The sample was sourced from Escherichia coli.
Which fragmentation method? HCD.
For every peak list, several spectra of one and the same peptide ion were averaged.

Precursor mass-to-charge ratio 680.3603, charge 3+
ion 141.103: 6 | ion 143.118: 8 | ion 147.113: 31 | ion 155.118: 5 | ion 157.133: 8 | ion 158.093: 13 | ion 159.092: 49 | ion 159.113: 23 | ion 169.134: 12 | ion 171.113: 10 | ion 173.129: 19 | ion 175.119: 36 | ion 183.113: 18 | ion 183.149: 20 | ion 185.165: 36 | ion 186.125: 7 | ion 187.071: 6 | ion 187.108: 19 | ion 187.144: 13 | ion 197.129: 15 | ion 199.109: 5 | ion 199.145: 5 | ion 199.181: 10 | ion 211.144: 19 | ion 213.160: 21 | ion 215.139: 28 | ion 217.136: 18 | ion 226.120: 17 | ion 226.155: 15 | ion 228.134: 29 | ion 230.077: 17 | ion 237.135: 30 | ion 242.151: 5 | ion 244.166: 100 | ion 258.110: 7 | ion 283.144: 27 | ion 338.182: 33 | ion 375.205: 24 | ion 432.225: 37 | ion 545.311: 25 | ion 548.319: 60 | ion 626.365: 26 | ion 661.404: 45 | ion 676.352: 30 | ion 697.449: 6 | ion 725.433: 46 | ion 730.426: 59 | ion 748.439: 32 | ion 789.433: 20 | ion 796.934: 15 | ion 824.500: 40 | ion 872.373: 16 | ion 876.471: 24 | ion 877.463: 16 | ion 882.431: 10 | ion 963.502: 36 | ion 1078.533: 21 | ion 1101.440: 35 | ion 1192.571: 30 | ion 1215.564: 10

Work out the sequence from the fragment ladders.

Since the precursor at m/z 680.3603 has charge 3+, its neutral mass is 2038.059 Da.

Reading the y ions from the C-terminus, with water plus a proton (19.018) as the start:
y1 147.113: +128.095 = K
y2 244.166: +97.053 = P
y3 375.205: +131.039 = M
y4 432.225: +57.020 = G
y5 545.311: +113.086 = L/I
y6 676.352: +131.041 = M
y7 789.433: +113.081 = L/I
y8 876.471: +87.038 = S
y9 963.502: +87.031 = S
y10 1078.533: +115.031 = D
y11 1192.571: +114.038 = N
Taking the last y ion from MH+ leaves 846.50 = an unread stretch

b series, reading in from the N-terminus, initial value a proton (1.007):
b2 237.135: +236.128 = a gap that fits H + V (order open)
b3 338.182: +101.047 = T
b5 548.319: +210.137 = a gap that fits L/I + P (order open)
b6 661.404: +113.085 = L/I
b7 748.439: +87.035 = S

The complement of y 1192.571 lies 99.06 from b 748.439: V

These steps get as far as <gap 236.128>T<gap 210.137>LSVNDSSLMLGMPK, leaving the gaps open. Mass does not tell L from I, so L stands for either.

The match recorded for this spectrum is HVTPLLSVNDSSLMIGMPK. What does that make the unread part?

- HV: calculated 236.127, observed 236.128
- PL: calculated 210.137, observed 210.137
Whole peptide: calculated 2038.059 Da, measured 2038.059.

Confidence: 0.99
Fragment assignments:
int IG-CO	143.118
y1	147.113
int SV-CO	159.113
int IG	171.113
int PL-CO	183.149
int SV	187.108
int TP	199.109
int PL	211.144
y2-H2O	226.155
int ND	230.077
b2	237.135
y2	244.166
b3	338.182
y3	375.205
y4	432.225
y5	545.311
b5	548.319
b6	661.404
y6	676.352
b7-H2O	730.426
b7	748.439
y7	789.433
y8	876.471
y8 iso1	877.463
y9	963.502
y10	1078.533
y11	1192.571